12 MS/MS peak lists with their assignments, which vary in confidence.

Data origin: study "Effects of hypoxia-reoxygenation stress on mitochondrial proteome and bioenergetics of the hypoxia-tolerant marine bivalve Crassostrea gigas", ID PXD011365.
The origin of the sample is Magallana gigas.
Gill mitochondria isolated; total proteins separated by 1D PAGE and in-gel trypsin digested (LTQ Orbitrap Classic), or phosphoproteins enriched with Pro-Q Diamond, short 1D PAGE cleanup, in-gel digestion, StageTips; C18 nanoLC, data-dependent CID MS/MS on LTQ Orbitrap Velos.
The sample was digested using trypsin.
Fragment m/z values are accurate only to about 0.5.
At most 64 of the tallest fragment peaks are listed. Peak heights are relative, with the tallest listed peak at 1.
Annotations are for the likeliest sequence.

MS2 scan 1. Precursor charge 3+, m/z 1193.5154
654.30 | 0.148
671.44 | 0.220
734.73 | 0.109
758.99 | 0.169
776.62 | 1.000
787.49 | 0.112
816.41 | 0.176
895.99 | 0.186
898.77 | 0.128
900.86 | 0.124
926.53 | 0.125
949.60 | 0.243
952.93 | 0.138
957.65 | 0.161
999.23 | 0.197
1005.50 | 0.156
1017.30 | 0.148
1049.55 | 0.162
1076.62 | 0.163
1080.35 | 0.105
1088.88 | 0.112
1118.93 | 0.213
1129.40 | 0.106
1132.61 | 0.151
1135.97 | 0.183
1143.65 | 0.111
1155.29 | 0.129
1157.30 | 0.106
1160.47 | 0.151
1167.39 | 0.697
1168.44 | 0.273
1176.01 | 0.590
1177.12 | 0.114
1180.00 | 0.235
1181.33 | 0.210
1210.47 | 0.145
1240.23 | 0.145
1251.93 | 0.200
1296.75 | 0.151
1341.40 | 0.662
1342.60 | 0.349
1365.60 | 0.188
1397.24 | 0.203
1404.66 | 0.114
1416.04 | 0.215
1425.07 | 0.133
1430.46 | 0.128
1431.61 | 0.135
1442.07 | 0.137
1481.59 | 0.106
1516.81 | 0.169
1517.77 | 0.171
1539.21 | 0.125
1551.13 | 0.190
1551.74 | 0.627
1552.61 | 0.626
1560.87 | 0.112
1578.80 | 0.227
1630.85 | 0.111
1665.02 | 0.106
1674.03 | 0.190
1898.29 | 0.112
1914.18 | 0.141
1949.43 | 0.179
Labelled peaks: nothing assigned
First choice: no peptide assigned
Observed mass: 3577.524 Da

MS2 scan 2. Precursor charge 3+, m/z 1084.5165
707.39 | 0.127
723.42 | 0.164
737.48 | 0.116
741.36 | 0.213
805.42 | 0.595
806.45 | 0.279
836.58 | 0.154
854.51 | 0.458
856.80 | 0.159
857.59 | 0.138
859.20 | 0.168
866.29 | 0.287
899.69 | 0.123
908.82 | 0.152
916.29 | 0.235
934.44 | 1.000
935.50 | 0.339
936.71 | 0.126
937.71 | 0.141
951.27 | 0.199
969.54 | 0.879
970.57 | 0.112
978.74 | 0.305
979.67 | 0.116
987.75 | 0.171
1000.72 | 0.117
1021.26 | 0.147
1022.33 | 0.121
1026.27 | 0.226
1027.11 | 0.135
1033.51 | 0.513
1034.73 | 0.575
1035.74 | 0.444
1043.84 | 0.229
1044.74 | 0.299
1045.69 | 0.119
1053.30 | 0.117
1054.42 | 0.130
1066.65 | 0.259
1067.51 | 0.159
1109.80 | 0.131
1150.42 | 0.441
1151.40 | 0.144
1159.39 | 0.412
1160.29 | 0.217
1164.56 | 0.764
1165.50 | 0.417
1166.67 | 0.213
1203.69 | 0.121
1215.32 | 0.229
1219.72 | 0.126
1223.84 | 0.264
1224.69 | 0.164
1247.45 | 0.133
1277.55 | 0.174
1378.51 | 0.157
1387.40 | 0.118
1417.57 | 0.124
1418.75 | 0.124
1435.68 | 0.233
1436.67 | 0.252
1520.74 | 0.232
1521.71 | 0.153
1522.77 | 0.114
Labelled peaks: nothing assigned
First choice: no confident match
Observed mass: 3250.528 Da

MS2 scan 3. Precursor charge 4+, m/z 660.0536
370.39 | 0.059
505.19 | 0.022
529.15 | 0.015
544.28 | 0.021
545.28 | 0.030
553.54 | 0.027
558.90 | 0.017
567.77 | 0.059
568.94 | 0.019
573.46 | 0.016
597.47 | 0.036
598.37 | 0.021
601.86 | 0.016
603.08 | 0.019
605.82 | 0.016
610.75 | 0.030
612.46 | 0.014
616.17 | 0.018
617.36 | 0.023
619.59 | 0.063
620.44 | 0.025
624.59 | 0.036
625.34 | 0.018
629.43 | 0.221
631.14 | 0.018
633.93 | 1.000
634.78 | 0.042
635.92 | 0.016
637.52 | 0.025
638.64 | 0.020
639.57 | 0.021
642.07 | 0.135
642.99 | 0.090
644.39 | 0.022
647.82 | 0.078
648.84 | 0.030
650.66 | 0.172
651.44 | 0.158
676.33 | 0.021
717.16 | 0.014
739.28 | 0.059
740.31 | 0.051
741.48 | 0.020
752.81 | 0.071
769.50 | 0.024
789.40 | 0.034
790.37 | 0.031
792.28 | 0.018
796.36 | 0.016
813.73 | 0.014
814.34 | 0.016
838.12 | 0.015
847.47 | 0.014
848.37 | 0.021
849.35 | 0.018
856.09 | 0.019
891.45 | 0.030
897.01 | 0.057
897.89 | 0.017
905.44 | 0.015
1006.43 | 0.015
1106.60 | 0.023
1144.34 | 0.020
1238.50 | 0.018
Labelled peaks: nothing assigned
First choice: no confident match
Observed mass: 2636.185 Da

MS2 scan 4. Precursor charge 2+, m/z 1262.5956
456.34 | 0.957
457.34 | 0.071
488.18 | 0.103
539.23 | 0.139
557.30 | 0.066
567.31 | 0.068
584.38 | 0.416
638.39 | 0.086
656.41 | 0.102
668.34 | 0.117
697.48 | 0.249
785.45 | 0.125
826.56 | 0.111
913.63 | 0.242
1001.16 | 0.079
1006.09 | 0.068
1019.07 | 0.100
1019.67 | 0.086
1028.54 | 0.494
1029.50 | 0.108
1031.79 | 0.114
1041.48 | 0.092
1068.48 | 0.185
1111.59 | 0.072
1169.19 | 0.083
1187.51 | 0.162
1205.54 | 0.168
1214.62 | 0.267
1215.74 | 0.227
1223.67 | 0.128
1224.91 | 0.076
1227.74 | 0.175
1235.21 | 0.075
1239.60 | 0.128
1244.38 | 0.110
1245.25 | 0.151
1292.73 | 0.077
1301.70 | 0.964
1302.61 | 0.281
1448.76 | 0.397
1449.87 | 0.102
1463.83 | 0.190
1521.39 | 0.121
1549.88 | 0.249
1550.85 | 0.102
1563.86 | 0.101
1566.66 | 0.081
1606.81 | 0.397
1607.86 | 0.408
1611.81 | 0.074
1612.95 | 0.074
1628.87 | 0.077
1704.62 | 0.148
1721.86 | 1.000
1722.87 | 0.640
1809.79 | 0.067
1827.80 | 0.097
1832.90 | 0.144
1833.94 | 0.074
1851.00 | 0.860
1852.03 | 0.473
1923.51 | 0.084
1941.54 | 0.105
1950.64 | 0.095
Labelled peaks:
y11: 1301.70
y4: 456.34
y9: 1028.54
y5: 584.38
y14 isotope: 1607.86
y14: 1606.81
y12: 1448.76
y11 isotope: 1302.61
y10: 1214.62
y6: 697.48
y13: 1549.88
y8: 913.63
y10 isotope: 1215.74
b12-NH3: 1205.54
y16-NH3: 1832.90
b8-H2O: 785.45
y7: 826.56
y9 isotope: 1029.50
b5: 488.18
b7-H2O: 656.41
y12 isotope: 1449.87
y13 isotope: 1550.85
b13-NH3: 1292.73
y16-NH3 isotope: 1833.94
y4 isotope: 457.34
y5-NH3: 567.31
b17-NH3: 1809.79
b6-H2O: 557.30
First choice: SDSVVSVENGTFSWDSELQPALR via the M+1 peak
Reliability: high, 90%
Molecular formula: C109H167N29O40 | Theoretical neutral mass: 2522.1925 Da | Observed mass: 2523.177 Da (M+1 peak)

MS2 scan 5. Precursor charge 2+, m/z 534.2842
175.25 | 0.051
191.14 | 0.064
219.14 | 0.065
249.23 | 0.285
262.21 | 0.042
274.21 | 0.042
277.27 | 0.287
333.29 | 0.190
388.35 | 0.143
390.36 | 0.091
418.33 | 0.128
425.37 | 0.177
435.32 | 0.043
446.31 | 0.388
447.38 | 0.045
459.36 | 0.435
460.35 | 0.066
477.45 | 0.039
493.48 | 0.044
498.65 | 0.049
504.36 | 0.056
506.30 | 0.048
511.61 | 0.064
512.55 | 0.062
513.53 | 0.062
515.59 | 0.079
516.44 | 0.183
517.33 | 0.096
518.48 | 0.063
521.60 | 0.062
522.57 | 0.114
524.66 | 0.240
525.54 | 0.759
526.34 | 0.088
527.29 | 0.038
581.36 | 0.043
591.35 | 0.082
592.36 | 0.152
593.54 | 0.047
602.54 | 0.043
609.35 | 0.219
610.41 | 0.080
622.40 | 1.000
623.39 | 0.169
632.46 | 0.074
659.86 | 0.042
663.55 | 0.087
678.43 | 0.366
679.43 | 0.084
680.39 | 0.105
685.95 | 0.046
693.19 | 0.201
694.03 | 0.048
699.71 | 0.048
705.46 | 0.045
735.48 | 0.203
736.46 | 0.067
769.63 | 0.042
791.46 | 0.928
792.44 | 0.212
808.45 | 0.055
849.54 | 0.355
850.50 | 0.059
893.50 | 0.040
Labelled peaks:
y5: 622.40
parent-H2O++: 525.54
y4: 459.36
b4: 446.31
y7: 849.54
b5: 609.35
y6: 735.48
b3: 333.29
y7++: 425.37
y5 isotope: 623.39
b5-NH3: 592.36
y3: 388.35
a4: 418.33
b6: 680.39
b5-H2O: 591.35
b5 isotope: 610.41
y6 isotope: 736.46
y4 isotope: 460.35
b2: 219.14
a2: 191.14
y7 isotope: 850.50
y1: 175.25
b5-NH3 isotope: 593.54
b4 isotope: 447.38
a5: 581.36
y2: 274.21
b8: 893.50
First choice: AFNLYANVR
Reliability: high, 90%
Molecular formula: C49H74N14O13 | Theoretical neutral mass: 1066.5560 Da | Observed mass: 1066.554 Da

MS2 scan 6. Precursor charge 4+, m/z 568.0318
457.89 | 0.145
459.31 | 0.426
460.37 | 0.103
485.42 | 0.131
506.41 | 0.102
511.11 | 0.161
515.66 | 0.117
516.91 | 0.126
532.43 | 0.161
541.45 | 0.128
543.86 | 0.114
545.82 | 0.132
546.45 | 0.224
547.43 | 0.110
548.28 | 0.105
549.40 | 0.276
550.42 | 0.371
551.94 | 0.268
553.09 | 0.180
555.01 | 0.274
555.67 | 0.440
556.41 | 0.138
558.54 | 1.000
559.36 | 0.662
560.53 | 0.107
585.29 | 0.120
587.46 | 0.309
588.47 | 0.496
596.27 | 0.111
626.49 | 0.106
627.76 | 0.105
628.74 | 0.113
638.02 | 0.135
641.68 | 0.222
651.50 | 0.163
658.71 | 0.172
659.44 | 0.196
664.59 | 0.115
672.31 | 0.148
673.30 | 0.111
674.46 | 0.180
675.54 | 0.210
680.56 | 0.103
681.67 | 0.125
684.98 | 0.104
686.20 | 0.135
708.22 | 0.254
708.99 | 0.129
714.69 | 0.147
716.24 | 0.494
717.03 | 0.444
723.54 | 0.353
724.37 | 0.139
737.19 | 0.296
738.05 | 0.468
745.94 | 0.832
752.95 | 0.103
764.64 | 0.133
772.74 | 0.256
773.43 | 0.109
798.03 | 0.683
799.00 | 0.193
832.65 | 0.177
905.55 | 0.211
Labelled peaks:
y15+++: 558.54
b14++: 798.03
b13++: 716.24
y4: 459.31
y13++: 723.54
y5: 587.46
b16++: 905.55
y6: 674.46
b5: 596.27
y4 isotope: 460.37
First choice: VHMDIQVGEHAVDYSQIQAK via the M+1 peak
Reliability: moderate, 80%
Observed mass: 2268.098 Da (M+1 peak)

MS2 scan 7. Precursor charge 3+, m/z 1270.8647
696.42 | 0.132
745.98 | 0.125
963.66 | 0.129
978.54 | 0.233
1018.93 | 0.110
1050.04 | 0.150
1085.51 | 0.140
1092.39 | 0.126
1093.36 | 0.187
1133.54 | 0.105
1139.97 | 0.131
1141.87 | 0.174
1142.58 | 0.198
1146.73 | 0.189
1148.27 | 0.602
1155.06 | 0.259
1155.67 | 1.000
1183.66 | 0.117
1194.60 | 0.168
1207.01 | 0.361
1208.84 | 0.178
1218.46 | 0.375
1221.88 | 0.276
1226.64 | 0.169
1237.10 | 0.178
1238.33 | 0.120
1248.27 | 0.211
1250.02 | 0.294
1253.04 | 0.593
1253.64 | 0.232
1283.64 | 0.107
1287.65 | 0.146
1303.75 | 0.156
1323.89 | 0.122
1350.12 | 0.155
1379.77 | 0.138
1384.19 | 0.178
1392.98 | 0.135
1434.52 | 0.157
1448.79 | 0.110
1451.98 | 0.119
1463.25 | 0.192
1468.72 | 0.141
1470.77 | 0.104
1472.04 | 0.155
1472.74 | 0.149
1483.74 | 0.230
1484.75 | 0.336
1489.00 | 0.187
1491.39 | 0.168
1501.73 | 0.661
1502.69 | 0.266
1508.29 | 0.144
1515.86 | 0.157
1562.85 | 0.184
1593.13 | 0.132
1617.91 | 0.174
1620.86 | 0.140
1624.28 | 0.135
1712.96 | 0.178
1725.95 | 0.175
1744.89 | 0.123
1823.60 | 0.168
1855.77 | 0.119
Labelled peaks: nothing assigned
First choice: none found
Observed mass: 3809.572 Da

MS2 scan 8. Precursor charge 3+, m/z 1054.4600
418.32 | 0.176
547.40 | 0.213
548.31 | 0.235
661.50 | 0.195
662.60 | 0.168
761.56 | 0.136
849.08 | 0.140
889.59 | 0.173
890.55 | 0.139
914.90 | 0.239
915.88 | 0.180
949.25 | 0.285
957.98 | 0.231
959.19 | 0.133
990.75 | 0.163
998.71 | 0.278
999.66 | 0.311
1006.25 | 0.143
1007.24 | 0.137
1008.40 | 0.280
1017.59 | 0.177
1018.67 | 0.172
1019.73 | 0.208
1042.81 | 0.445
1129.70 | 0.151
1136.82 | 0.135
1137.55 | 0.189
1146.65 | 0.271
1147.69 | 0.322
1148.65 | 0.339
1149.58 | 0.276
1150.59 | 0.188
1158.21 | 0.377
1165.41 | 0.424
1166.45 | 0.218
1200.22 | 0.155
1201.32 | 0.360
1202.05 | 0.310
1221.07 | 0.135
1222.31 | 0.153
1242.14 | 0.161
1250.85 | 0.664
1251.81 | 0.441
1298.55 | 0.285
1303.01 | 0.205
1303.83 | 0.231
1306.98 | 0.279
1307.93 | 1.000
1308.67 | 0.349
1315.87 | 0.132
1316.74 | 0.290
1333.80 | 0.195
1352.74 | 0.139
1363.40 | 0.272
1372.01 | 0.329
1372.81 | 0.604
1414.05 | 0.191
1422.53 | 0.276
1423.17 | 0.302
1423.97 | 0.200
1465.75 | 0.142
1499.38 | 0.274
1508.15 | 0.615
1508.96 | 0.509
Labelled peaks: nothing assigned
First choice: unknown
Observed mass: 3160.358 Da

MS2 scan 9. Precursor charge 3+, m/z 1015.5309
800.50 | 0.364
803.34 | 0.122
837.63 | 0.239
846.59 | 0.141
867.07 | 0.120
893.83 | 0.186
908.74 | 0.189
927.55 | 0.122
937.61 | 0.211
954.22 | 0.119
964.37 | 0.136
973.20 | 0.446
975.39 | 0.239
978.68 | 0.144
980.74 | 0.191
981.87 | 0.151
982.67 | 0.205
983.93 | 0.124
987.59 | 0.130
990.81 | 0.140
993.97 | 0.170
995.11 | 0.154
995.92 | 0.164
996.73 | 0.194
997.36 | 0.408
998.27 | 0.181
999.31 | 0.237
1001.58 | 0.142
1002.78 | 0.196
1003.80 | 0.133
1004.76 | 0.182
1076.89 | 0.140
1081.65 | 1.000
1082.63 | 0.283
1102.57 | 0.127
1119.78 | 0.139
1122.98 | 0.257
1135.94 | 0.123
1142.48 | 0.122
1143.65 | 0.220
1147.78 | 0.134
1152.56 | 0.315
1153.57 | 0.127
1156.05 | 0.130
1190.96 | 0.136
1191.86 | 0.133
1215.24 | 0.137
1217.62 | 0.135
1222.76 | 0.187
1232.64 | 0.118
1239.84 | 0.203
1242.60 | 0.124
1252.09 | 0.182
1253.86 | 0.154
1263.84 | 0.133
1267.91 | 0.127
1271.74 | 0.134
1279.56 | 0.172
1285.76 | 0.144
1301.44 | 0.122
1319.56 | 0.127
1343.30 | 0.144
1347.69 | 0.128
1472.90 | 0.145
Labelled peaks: nothing assigned
First choice: unassigned
Observed mass: 3043.571 Da

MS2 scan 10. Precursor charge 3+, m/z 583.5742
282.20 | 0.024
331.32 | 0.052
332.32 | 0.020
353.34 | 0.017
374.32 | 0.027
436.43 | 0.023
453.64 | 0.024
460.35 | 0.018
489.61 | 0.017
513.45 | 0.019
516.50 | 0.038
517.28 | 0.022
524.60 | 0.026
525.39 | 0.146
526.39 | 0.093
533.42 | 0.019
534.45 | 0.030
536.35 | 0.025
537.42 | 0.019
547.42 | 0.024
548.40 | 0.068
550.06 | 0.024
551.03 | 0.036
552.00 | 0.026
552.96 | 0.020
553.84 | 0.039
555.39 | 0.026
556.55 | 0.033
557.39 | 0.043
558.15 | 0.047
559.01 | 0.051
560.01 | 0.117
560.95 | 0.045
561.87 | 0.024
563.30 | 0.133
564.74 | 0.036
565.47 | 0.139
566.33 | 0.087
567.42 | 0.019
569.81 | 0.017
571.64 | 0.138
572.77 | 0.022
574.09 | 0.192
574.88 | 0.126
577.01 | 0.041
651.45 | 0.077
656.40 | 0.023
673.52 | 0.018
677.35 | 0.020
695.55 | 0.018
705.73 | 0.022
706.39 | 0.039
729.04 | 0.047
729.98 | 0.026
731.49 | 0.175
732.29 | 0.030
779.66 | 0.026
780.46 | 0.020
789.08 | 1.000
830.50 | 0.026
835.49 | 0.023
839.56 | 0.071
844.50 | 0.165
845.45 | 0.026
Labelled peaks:
y13++: 789.08
y12++: 731.49
b10-H2O++ or b10-NH3++: 571.64
y14+++: 560.01
y11++: 651.45
First choice: ATDC(+57.02)ETFC(+57.02)SSGEEKK
Reliability: high, 90%
Molecular formula: C69H109N19O30S2 | Theoretical neutral mass: 1747.7029 Da | Observed mass: 1747.701 Da

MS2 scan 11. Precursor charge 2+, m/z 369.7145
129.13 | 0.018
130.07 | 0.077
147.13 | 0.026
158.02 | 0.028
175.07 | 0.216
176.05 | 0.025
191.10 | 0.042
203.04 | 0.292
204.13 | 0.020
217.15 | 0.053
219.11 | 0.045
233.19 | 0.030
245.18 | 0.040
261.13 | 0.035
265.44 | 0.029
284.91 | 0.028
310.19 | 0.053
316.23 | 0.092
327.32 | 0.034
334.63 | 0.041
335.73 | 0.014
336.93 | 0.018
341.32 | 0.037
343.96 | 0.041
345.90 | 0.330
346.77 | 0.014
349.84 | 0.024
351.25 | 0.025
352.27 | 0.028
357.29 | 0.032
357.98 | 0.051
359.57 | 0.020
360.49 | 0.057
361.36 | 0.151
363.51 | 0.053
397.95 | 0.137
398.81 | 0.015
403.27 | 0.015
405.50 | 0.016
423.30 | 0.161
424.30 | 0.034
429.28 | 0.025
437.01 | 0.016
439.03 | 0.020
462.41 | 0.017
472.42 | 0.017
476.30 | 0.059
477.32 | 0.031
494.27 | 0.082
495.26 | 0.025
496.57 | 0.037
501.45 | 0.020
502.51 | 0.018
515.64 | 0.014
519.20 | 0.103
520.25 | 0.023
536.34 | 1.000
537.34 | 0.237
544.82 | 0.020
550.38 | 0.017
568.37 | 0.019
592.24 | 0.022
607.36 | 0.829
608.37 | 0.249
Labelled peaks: nothing assigned
First choice: no reliable match
Observed mass: 737.414 Da

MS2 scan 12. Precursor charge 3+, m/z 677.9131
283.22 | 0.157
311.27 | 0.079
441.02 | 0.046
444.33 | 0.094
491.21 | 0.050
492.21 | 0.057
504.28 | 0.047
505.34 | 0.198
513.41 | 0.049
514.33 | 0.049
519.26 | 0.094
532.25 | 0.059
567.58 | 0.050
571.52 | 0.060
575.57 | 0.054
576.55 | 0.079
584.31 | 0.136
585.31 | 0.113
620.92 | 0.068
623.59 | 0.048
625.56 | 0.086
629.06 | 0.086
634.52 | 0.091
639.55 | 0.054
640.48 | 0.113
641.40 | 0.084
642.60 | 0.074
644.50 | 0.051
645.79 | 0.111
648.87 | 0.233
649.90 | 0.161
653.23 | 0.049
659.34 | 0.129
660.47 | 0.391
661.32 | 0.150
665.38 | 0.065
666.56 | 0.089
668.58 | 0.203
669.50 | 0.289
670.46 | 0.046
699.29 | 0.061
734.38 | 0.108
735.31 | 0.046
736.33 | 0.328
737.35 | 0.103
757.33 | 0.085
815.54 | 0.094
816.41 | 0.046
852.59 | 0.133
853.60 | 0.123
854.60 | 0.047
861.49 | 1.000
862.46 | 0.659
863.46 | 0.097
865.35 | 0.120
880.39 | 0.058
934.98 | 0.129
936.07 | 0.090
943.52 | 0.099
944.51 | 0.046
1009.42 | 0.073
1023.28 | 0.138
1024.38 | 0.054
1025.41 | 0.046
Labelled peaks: nothing assigned
First choice: no confident match
Observed mass: 2030.717 Da